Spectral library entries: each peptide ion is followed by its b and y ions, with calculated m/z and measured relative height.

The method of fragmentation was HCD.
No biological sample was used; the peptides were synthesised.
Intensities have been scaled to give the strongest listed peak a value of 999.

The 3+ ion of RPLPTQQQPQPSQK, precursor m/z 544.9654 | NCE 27
147.113	30 (y1+)
230.132	20 (y4++)
232.653	20 (b4++)
254.161	150 (b2+)
275.171	10 (y2+)
283.176	20 (b5++)
342.687	250 (y6++)
347.206	50 (b6++)
362.203	10 (y3+)
367.245	260 (b3+)
411.235	230 (b7++)
459.256	370 (y4+)
464.298	10 (b4+)
470.746	20 (y8++)
475.264	300 (b8++)
523.791	20 (b9++)
565.346	140 (b5+)
587.315	20 (y5+)
587.820	30 (b10++)
633.826	30 (y11++)
684.367	999 (y6+)
693.404	270 (b6+)
812.426	50 (y7+)
821.463	140 (b7+)
940.485	50 (y8+)
949.521	110 (b8+)

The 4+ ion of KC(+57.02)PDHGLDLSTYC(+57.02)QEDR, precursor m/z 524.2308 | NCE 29
175.119	220 (y1+)
289.133	70 (b2+)
290.146	200 (y2+)
348.150	20 (b6++)
354.142	270 (y5++)
404.692	30 (b7++)
419.188	370 (y3+)
435.674	90 (y6++)
462.206	490 (b8++)
518.748	430 (b9++)
547.247	839 (y4+)
562.264	240 (b10++)
586.256	30 (y9++)
612.788	390 (b11++)
638.271	30 (b5+)
694.319	120 (b12++)
707.278	999 (y5+)
808.377	20 (b7+)
870.341	180 (y6+)
923.404	40 (b8+)
1036.488	40 (b9+)

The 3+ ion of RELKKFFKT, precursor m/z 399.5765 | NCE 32
120.066	779 (y1+)
248.160	380 (y2+)
286.151	769 (b2+)
328.216	290 (b5++)
335.700	30 (y5++)
395.229	150 (y3+)
399.235	529 (b3+)
399.747	30 (y6++)
401.750	490 (b6++)
475.285	480 (b7++)
527.330	999 (b4+)
539.332	290 (b8++)
542.297	170 (y4+)
655.425	390 (b5+)
670.392	110 (y5+)
802.493	200 (b6+)
949.562	90 (b7+)

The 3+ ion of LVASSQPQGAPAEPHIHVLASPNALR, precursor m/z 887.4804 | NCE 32
175.119	100 (y1+)
213.160	370 (b2+)
284.197	170 (b3+)
288.203	20 (y2+)
329.188	20 (y6++)
359.240	10 (y3+)
371.229	70 (b4+)
458.261	30 (b5+)
539.312	40 (y10++)
570.336	110 (y5+)
586.320	70 (b6+)
595.854	30 (y11++)
657.368	140 (y6+)
664.383	30 (y12++)
712.910	370 (y13++)
728.405	180 (y7+)
777.431	20 (y14++)
811.431	10 (b8+)
812.950	20 (y15++)
841.489	320 (y8+)
861.476	719 (y16++)
896.995	70 (y17++)
925.505	260 (y18++)
940.557	220 (y9+)
989.534	40 (y19++)
1038.061	999 (y20++)
1077.616	460 (y10+)
1094.579	40 (b22++)
1145.606	40 (y22++)
1189.122	20 (y23++)
1190.700	120 (y11+)
1224.641	40 (y24++)
1327.759	40 (y12+)
1424.812	350 (y13+)
1553.855	30 (y14+)
1624.892	20 (y15+)
1721.945	110 (y16+)
1850.003	20 (y18+)

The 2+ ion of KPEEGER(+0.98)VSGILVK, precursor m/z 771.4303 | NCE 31
147.113	949 (y1+)
226.155	529 (b2+)
246.181	999 (y2+)
355.198	120 (b3+)
359.265	709 (y3+)
414.198	40 (b7++)
484.240	220 (b4+)
529.371	120 (y5+)
535.759	180 (b10++)
592.301	270 (b11++)
616.403	370 (y6+)
648.843	180 (b12++)
670.304	230 (b6+)
707.383	519 (y13++)
715.471	380 (y7+)
926.458	200 (b8+)
1013.490	240 (b9+)
1070.511	390 (b10+)
1183.595	509 (b11+)
1296.679	290 (b12+)
1316.706	210 (y12+)
1395.748	150 (b13+)
1413.758	200 (y13+)